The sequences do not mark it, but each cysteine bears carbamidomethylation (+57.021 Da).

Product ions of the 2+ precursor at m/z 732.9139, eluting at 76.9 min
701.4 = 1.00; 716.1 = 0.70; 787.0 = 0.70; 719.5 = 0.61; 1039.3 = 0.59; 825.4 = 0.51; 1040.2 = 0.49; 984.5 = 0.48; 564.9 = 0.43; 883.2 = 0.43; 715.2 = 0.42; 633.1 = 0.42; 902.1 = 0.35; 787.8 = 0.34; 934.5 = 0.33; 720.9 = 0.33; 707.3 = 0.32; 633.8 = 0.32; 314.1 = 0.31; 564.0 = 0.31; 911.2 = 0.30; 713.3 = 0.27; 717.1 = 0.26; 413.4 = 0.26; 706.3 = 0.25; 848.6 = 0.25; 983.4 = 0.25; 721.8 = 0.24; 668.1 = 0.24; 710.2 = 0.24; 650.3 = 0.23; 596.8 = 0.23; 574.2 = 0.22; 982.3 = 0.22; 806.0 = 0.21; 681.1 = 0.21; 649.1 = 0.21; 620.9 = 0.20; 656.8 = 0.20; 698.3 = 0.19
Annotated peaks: y5 (649.1)
Sequence: LQIQAYVFDVIR, more likely than not, 70%

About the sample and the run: The proteins had been digested by trypsin. How were the ions fragmented? By CID. Fragments were measured at unit resolution, so match them within 0.5 m/z.